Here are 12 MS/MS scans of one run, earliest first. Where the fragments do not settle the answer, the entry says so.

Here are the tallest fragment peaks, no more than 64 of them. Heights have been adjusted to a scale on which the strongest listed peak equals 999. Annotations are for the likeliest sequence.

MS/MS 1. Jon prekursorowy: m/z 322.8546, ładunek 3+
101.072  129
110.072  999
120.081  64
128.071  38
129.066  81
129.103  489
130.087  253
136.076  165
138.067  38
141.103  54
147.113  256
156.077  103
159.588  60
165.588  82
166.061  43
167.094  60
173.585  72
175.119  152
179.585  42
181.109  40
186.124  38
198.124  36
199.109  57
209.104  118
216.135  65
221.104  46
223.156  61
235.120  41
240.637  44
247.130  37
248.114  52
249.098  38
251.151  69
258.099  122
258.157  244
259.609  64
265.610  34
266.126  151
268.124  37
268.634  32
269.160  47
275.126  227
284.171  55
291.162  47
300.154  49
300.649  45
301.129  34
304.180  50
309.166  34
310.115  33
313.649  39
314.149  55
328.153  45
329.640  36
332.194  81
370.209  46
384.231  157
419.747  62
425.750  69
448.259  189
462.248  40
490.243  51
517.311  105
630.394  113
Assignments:
m/z 147.113: y1 +K
m/z 332.194: y4 +GGA
m/z 517.311: y5 +K[Carbamidomethyl]
m/z 630.394: y6 +L
m/z 384.231: y7^2+ +H
m/z 419.747: y8^2+ +A
m/z 448.259: y9^2+ +G
m/z 129.066: b2 +AG
m/z 129.103: y1-H2O
m/z 130.087: y1-NH3
m/z 101.072: a2
m/z 266.126: internal GAH
m/z 110.072: H immonium
Ranked matches:
1) AGAHLK[Carbamidomethyl]GGAK [0.75]
2) other [0.25]
Neutral mass: 965.542 Da

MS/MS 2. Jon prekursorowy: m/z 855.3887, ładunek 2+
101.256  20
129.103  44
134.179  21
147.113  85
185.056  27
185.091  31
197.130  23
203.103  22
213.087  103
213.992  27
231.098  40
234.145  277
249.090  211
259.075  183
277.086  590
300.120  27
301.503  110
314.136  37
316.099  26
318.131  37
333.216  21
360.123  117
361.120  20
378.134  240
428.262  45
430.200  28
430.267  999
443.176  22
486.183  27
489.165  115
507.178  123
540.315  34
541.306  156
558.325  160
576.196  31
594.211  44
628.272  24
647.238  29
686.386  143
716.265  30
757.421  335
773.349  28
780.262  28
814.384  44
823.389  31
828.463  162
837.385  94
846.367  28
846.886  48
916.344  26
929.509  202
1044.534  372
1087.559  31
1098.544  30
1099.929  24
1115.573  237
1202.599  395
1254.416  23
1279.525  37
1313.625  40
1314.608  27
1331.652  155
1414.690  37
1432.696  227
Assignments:
m/z 147.113: y1 +K
m/z 234.145: y2 +S
m/z 333.216: y3 +V
m/z 430.267: y4 +P
m/z 558.325: y5 +Q
m/z 686.386: y6 +Q
m/z 757.421: y7 +A
m/z 828.463: y8 +A
m/z 929.509: y9 +T
m/z 1044.534: y10 +D
m/z 1115.573: y11 +A
m/z 1202.599: y12 +S
m/z 1331.652: y13 +E
m/z 1432.696: y14 +T
m/z 277.086: b2 +M[Oxidation]E
m/z 378.134: b3 +T
m/z 507.178: b4 +E
m/z 594.211: b5 +S
m/z 1279.525: b12
m/z 129.103: y1-H2O
m/z 540.315: y5-H2O
m/z 1098.544: y11-NH3
m/z 1313.625: y13-H2O
m/z 1314.608: y13-NH3
m/z 1414.690: y14-H2O
m/z 213.087: b2-CH4SO
m/z 259.075: b2-H2O
m/z 314.136: b3-CH4SO
m/z 360.123: b3-H2O
m/z 443.176: b4-CH4SO
m/z 489.165: b4-H2O
m/z 576.196: b5-H2O
m/z 647.238: b6-H2O
m/z 249.090: a2
m/z 197.130: internal PV
m/z 203.103: internal ET-CO
m/z 231.098: internal ET
m/z 300.120: internal TES-H2O
m/z 318.131: internal TES
Ranked matches:
1) M[Oxidation]ETESADTAAQQPVSK isolated at M+1 [0.99]
Bonds covered: 14 of 15
Neutral mass: 1708.763 Da (M+1 peak)

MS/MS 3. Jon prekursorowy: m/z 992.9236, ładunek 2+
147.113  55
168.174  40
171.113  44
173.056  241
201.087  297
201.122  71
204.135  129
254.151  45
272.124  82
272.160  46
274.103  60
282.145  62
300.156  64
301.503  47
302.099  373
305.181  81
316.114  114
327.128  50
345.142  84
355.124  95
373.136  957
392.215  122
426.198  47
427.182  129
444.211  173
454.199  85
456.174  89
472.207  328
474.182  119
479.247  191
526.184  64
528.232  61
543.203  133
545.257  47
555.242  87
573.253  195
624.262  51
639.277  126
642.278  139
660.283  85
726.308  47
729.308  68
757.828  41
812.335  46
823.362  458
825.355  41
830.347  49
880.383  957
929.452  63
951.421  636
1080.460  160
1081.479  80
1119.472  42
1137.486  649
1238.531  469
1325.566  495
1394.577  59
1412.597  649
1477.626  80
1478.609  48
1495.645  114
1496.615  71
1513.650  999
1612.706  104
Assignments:
m/z 147.113: y1 +K
m/z 204.135: y2 +G
m/z 305.181: y3 +T
m/z 392.215: y4 +S
m/z 479.247: y5 +S
m/z 639.277: y6 +C[Carbamidomethyl]
m/z 726.308: y7 +S
m/z 823.362: y8 +P
m/z 880.383: y9 +G
m/z 951.421: y10 +A
m/z 1080.460: y11 +E
m/z 1137.486: y12 +G
m/z 1238.531: y13 +T
m/z 1325.566: y14 +S
m/z 1412.597: y15 +S
m/z 1513.650: y16 +T
m/z 1612.706: y17 +V
m/z 173.056: b2 +GD
m/z 302.099: b3 +E
m/z 373.136: b4 +A
m/z 472.207: b5 +V
m/z 573.253: b6 +T
m/z 660.283: b7 +S
m/z 1119.472: y12-H2O
m/z 1394.577: y15-H2O
m/z 1495.645: y16-H2O
m/z 1496.615: y16-NH3
m/z 355.124: b4-H2O
m/z 454.199: b5-H2O
m/z 555.242: b6-H2O
m/z 642.278: b7-H2O
m/z 729.308: b8-H2O
m/z 830.347: b9-H2O
m/z 274.103: a3
m/z 345.142: a4
m/z 444.211: a5
m/z 545.257: a6
m/z 171.113: internal AV
m/z 201.087: internal EA
m/z 201.122: internal VT
m/z 254.151: internal AVT-H2O
m/z 272.160: internal AVT
m/z 282.145: internal EAV-H2O
m/z 300.156: internal EAV
m/z 316.114: internal DEA
Ranked matches:
1) GDEAVTSSTGEAGPSC[Carbamidomethyl]SSTGK [0.99]
Bonds covered: 19 of 20
Neutral mass: 1983.833 Da

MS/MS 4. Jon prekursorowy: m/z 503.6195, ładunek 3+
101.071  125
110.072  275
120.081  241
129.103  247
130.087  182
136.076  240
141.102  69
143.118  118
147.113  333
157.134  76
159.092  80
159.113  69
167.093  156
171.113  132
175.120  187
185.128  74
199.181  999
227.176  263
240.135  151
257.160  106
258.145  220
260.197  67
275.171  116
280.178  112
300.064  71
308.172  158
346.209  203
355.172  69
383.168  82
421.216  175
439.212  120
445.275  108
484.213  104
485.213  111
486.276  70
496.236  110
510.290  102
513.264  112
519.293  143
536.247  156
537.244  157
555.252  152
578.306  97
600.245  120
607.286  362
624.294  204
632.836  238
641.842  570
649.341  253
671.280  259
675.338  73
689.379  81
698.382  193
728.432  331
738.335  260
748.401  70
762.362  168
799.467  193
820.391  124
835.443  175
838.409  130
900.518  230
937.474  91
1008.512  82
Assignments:
m/z 147.113: y1 +K
m/z 275.171: y2 +Q
m/z 346.209: y3 +A
m/z 445.275: y4 +V
m/z 728.432: y7 +PSV
m/z 799.467: y8 +A
m/z 900.518: y9 +T
m/z 519.293: y10^2+ +H
m/z 641.842: y13^2+ +SGT
m/z 698.382: y14^2+ +L
m/z 227.176: b2 +LL
m/z 129.103: y1-H2O
m/z 130.087: y1-NH3
m/z 257.160: y2-H2O
m/z 258.145: y2-NH3
m/z 510.290: y10-H2O^2+
m/z 632.836: y13-H2O^2+
m/z 689.379: y14-H2O^2+
m/z 199.181: a2
m/z 143.118: internal VA-CO
m/z 171.113: internal VA
m/z 383.168: internal SGTH
m/z 101.071: Q immonium
m/z 110.072: H immonium
Ranked matches:
1) LLSGTHTAPSVVAQK [0.99]
Bonds covered: 10 of 14
Neutral mass: 1507.837 Da

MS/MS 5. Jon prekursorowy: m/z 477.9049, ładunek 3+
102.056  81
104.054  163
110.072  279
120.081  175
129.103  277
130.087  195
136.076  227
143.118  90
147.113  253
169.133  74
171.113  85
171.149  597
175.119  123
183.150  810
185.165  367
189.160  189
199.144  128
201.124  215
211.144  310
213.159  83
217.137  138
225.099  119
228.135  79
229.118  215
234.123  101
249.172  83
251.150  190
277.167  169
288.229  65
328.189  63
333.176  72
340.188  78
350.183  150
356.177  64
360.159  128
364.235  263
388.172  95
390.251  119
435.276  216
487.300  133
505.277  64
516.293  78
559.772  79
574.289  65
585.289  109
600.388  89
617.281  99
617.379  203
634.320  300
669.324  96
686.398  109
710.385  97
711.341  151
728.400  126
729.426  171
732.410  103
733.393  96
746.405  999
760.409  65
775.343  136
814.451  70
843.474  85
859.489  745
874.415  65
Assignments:
m/z 333.176: y2 +K[Carbamidomethyl]E
m/z 775.343: y6
m/z 388.172: y6^2+
m/z 874.415: y7 +V
m/z 559.772: y9^2+ +LM
m/z 617.281: y10^2+ +D
m/z 199.144: b2 +VV
m/z 711.341: y6-CH4SO
m/z 356.177: y6-CH4SO^2+
m/z 585.289: y10-CH4SO^2+
m/z 634.320: b11-NH3^2+
m/z 171.149: a2
m/z 102.056: E immonium
m/z 104.054: M immonium
m/z 110.072: H immonium
Ranked matches:
1) VVDLMVHM[Oxidation]ASK[Carbamidomethyl]E [0.30]
2) VVDLMVHM[Oxidation]ASKE[Carbamidomethyl] [0.05]
3) other [0.65]
Neutral mass: 1430.693 Da

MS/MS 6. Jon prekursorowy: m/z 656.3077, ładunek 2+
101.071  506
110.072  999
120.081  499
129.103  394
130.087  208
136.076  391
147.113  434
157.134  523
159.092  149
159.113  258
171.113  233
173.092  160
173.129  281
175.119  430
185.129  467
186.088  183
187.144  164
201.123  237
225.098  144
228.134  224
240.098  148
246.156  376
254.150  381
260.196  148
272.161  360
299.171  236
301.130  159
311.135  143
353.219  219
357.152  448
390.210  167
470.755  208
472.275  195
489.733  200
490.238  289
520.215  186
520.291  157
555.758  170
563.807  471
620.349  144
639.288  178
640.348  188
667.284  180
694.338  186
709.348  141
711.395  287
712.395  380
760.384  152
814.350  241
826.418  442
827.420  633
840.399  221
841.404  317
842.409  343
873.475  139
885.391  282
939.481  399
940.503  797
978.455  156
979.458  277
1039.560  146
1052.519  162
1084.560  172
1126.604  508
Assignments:
m/z 357.152: y3 +HSN
m/z 520.215: y4 +Y
m/z 667.284: y5 +F
m/z 814.350: y6 +F
m/z 885.391: y7 +A
m/z 171.113: b2 +LG
m/z 299.171: b3 +Q
m/z 101.071: Q immonium
m/z 110.072: H immonium
m/z 120.081: F immonium
m/z 136.076: Y immonium
Ranked matches:
1) LGQQAFFYHSN [0.95]
Bonds covered: 7 of 10
Neutral mass: 1310.601 Da

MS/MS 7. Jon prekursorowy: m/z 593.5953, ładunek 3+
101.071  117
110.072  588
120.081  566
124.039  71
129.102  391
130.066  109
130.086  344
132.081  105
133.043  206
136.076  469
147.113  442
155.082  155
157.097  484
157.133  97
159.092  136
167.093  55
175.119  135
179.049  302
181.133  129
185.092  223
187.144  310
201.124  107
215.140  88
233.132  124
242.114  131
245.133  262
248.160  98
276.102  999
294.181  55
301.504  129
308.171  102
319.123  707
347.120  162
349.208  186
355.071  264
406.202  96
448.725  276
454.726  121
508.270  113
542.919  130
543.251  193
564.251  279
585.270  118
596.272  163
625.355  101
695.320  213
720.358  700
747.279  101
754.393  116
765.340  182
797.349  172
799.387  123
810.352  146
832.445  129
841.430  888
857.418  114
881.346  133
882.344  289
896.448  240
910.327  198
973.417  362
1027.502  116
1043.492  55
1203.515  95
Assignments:
m/z 147.113: y1 +K
m/z 294.181: y2 +F
m/z 720.358: y6
m/z 857.418: y7 +H
m/z 1043.492: y8 +W
m/z 1203.515: y9 +C[Carbamidomethyl]
m/z 695.320: y11^2+ +SV
m/z 797.349: y13^2+ +GM[Oxidation]
m/z 564.251: y14^3+ +P
m/z 185.092: b2 +SP
m/z 242.114: b3 +G
m/z 129.102: y1-H2O
m/z 130.086: y1-NH3
m/z 157.097: a2
m/z 110.072: H immonium
m/z 120.081: F immonium
m/z 133.043: C(cam) immonium
m/z 159.092: W immonium
Ranked matches:
1) SPGM[Oxidation]SVC[Carbamidomethyl]WHPEEAFK isolated at M+1 [0.99]
Bonds covered: 10 of 14
Neutral mass: 1777.764 Da (M+1 peak)

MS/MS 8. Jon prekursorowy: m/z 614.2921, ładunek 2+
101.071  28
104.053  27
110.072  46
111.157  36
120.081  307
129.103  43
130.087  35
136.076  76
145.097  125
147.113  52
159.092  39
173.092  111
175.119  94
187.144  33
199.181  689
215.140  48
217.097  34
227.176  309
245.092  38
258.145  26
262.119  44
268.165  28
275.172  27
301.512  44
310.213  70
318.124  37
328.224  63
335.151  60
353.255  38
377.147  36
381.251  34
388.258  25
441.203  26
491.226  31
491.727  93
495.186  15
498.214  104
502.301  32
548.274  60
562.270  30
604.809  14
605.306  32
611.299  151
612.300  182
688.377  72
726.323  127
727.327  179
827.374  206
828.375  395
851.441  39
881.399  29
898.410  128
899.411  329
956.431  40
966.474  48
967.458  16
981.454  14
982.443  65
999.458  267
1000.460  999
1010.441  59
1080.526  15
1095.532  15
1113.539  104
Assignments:
m/z 147.113: y1 +K
m/z 275.172: y2 +Q
m/z 388.258: y3 +L
m/z 502.301: y4 +N
m/z 688.377: y5 +W
m/z 851.441: y6 +Y
m/z 966.474: y7 +D
m/z 1080.526: y8 +N
m/z 262.119: b2 +FN
m/z 377.147: b3 +D
m/z 129.103: y1-H2O
m/z 130.087: y1-NH3
m/z 258.145: y2-NH3
m/z 245.092: b2-NH3
m/z 101.071: Q immonium
m/z 120.081: F immonium
m/z 136.076: Y immonium
m/z 159.092: W immonium
Ranked matches:
1) FNDYWNLQK [0.90]
Bonds covered: 8 of 8
Neutral mass: 1226.570 Da

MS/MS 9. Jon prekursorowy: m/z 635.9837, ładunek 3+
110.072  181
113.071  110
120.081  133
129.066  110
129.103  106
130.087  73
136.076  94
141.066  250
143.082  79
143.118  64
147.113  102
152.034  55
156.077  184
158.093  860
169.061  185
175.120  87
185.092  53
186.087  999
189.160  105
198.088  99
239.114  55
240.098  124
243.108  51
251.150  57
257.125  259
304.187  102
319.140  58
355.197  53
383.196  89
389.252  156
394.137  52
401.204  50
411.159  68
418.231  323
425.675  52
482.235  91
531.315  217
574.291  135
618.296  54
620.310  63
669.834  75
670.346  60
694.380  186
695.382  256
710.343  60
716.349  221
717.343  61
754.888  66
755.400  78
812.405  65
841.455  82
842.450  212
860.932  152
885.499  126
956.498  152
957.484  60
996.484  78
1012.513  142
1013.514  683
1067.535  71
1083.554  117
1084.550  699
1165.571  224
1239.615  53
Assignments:
m/z 156.077: y1 +H
m/z 482.235: y5
m/z 716.349: y7 +PH
m/z 1239.615: y11
m/z 620.310: y11^2+
m/z 669.834: y12^2+ +V
m/z 754.888: y14^2+ +GL
m/z 812.405: y15^2+ +D
m/z 860.932: y16^2+ +P
m/z 574.291: y16^3+
m/z 186.087: b2 +GQ
m/z 169.061: b2-NH3
m/z 158.093: a2
m/z 383.196: internal PDGL
m/z 110.072: H immonium
Ranked matches:
1) GQPDGLVLC[Carbamidomethyl]HLPHGPTAH [0.85]
2) other [0.15]
Bonds covered: 8 of 17
Neutral mass: 1904.929 Da

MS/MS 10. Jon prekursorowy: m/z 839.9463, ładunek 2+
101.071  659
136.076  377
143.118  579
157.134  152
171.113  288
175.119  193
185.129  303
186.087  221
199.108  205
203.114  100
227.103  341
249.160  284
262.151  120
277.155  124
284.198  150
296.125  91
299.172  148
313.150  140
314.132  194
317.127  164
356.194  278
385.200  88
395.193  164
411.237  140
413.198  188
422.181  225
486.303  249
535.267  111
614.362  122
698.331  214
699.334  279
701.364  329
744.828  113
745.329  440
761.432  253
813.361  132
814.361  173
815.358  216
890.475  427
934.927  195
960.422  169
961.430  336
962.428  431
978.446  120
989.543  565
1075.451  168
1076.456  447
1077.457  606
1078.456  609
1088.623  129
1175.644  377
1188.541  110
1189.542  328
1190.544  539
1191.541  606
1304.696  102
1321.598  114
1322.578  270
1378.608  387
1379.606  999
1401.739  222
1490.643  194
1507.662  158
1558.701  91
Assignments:
m/z 175.119: y1 +R
m/z 486.303: y4 +PTL
m/z 614.362: y5 +Q
m/z 761.432: y6 +F
m/z 890.475: y7 +E
m/z 989.543: y8 +V
m/z 1175.644: y10 +SV
m/z 1304.696: y11 +E
m/z 1401.739: y12 +P
m/z 277.155: b2 +YL
m/z 356.194: b3-H2O
m/z 249.160: a2
m/z 101.071: Q immonium
m/z 136.076: Y immonium
Ranked matches:
1) YLPESVVEFQPTLR isolated at M+1 [0.99]
Bonds covered: 9 of 13
Neutral mass: 1677.878 Da (M+1 peak)

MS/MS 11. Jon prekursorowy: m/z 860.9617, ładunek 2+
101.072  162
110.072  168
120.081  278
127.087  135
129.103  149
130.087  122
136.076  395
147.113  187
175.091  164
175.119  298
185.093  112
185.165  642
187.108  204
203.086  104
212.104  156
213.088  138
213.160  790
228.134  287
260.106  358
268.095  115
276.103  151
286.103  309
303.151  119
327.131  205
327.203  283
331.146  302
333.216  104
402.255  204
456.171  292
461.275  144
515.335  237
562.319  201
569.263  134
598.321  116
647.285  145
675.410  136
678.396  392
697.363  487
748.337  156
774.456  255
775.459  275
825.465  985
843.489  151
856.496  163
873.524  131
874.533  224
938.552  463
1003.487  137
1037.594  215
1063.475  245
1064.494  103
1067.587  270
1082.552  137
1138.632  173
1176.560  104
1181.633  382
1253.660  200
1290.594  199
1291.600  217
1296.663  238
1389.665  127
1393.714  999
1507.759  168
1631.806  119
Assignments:
m/z 175.119: y1 +R
m/z 515.335: y4 +LQV
m/z 678.396: y5 +Y
m/z 825.465: y6 +F
m/z 938.552: y7 +I
m/z 1067.587: y8 +E
m/z 1181.633: y9 +N
m/z 1296.663: y10 +D
m/z 1393.714: y11 +P
m/z 697.363: y11^2+
m/z 1507.759: y12 +N
m/z 213.160: b2 +VL
m/z 327.203: b3 +N
m/z 185.165: a2
m/z 185.093: internal PD-CO
m/z 212.104: internal NP
m/z 213.088: internal PD
m/z 228.134: internal LN
m/z 327.131: internal NPD
m/z 456.171: internal PDNE
m/z 569.263: internal PDNEI
m/z 101.072: Q immonium
m/z 120.081: F immonium
m/z 136.076: Y immonium
Ranked matches:
1) VLNPDNEIFYLQVR isolated at M+1 [0.99]
Bonds covered: 10 of 13
Neutral mass: 1719.909 Da (M+1 peak)

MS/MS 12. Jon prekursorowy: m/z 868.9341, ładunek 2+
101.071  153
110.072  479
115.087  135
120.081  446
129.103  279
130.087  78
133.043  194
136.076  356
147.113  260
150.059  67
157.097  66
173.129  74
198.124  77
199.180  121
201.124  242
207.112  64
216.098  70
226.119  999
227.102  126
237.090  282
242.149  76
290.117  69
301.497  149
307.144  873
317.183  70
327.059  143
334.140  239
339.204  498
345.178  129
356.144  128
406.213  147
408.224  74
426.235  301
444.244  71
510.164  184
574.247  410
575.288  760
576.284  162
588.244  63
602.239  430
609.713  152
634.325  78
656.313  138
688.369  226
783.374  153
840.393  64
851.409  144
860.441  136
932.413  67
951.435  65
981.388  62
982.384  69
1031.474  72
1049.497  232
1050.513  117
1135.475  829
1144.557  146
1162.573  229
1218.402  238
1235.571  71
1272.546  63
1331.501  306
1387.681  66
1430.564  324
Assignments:
m/z 150.059: y1 +M
m/z 237.090: y2 +S
m/z 575.288: y5 +PQL
m/z 688.369: y6 +L
m/z 345.178: b4
m/z 444.244: b5 +V
m/z 1049.497: b11
m/z 1162.573: b12 +L
m/z 1387.681: b14 +PQ
m/z 426.235: b5-H2O
m/z 932.413: b10-H2O
m/z 1031.474: b11-H2O
m/z 1144.557: b12-H2O
m/z 317.183: a4
m/z 101.071: Q immonium
m/z 133.043: C(cam) immonium
Ranked matches:
1) TSGVVTSC[Carbamidomethyl]TGVLPQLSM [0.90]
Bonds covered: 7 of 16
Neutral mass: 1735.854 Da

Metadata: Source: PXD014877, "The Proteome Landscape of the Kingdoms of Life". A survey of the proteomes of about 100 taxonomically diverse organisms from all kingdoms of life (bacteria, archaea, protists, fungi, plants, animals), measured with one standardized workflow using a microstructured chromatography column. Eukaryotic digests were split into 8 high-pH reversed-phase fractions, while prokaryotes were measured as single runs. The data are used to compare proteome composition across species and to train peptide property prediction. Sample conditions: organism: Gallus gallus; fraction: high-pH fraction 7. Digested with trypsin. Instrument: Q Exactive; fragmentation: HCD.